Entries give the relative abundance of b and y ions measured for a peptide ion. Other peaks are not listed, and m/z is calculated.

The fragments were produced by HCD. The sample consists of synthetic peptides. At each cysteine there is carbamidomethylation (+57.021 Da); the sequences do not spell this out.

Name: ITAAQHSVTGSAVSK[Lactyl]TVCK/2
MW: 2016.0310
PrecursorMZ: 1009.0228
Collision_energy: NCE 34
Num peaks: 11
147.11 17 y(1)
286.18 30 b(3)
357.21 66 b(4)
485.27 39 b(5)
622.33 100 b(6)
709.36 65 b(7)
808.43 51 b(8)
909.48 32 b(9)
1108.57 27 y(10)
1124.57 27 b(12)
1223.64 86 b(13)

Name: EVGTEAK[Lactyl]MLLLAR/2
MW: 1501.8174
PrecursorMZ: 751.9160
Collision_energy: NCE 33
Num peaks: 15
175.12 100 y(1)
229.12 35 b(2)
246.16 22 y(2)
286.14 12 b(3)
359.24 27 y(3)
387.19 9 b(4)
472.32 29 y(4)
585.41 29 y(5)
629.34 18 b(11)++
716.45 68 y(6)
916.56 49 y(7)
987.60 67 y(8)
1116.64 28 y(9)
1217.69 9 y(10)
1274.71 59 y(11)

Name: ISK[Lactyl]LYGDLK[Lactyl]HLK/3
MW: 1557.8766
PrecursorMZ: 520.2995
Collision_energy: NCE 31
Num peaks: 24
147.11 45 y(1)
201.12 47 b(2)
260.20 21 y(2)
299.19 6 y(4)++
355.73 24 y(5)++
397.26 53 y(3)
401.24 79 b(3)
441.76 12 y(7)++
514.32 27 b(4)
523.29 38 y(8)++
579.83 27 y(9)++
597.37 31 y(4)
677.39 3 b(5)
679.89 23 y(10)++
710.46 28 y(5)
723.40 43 y(11)++
734.41 2 b(6)
825.48 17 y(6)
849.44 3 b(7)
882.50 100 y(7)
962.52 3 b(8)
1045.57 94 y(8)
1158.65 58 y(9)
1299.69 2 b(10)

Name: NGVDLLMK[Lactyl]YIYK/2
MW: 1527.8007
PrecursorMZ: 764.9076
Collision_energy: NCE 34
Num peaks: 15
136.07 24 Imm-Y
147.11 27 y(1)
172.07 100 b(2)
271.14 70 b(3)
310.18 48 y(2)
386.17 31 b(4)
423.26 27 y(3)
499.25 5 b(5)
586.32 44 y(4)
786.44 42 y(5)
917.48 74 y(6)
1030.56 53 y(7)
1143.65 23 y(8)
1258.68 55 y(9)
1357.74 4 y(10)

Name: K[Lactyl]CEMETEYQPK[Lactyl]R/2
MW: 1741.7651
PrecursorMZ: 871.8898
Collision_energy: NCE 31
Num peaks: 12
175.12 38 y(1)
361.15 4 b(2)
472.29 100 y(3)
490.20 11 b(3)
600.35 7 y(4)
763.41 19 y(5)
851.33 1 b(6)
892.45 12 y(6)
993.50 17 y(7)
1122.54 27 y(8)
1253.58 21 y(9)
1382.63 26 y(10)

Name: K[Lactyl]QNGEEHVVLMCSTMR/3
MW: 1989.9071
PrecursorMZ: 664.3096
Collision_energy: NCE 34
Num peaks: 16
175.12 53 y(1)
306.16 5 y(2)
329.18 46 b(2)
407.21 7 y(3)
443.22 6 b(3)
448.20 100 b(7)++
494.24 22 y(4)
497.73 33 b(8)++
547.27 11 b(9)++
629.29 13 b(5)
758.33 29 b(6)
895.39 29 b(7)
895.90 6 y(15)++
994.46 7 b(8)
1093.53 6 b(9)
1206.61 6 b(10)